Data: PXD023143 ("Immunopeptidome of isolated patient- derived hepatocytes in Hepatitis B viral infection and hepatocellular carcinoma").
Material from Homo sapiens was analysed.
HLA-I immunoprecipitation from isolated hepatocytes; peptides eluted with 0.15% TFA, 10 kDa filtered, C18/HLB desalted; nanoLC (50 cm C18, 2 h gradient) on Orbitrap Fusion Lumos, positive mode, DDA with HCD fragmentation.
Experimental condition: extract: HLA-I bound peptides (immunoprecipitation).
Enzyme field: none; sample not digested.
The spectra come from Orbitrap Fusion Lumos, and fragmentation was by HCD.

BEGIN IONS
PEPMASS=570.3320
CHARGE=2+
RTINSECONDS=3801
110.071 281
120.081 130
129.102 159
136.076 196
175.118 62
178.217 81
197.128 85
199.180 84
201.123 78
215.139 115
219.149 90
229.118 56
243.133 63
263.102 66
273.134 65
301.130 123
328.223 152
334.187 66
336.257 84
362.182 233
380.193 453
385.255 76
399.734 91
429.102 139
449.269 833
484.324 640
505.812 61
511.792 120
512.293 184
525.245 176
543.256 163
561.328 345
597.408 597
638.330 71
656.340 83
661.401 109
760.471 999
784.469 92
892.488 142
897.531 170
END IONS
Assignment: ELHYIPIRV
Certainty: very high, 99%
Runners-up: none found
Elemental formula: C54H86N14O13 | Calculated monoisotopic mass: 1138.6499 Da | Precursor mass error: -0.4 ppm | Share of listed intensity explained: 74% | Backbone bonds with an ion: 6 of 8 | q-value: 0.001 | Order taken from the database: P6-R8
Fragment matches:
760.471 y6
449.269 y7^2+
484.324 y4
597.408 y5
380.193 b3
561.328 p-H2O^2+
110.071 Imm-H
362.182 b3-H2O
136.076 Imm-Y
525.245 b4-H2O
897.531 y7
543.256 b4
301.130 internal-HY
511.792 b8^2+
215.139 a2
656.340 b5
638.330 b5-H2O
273.134 internal-HY-CO
243.133 b2
505.812 y8^2+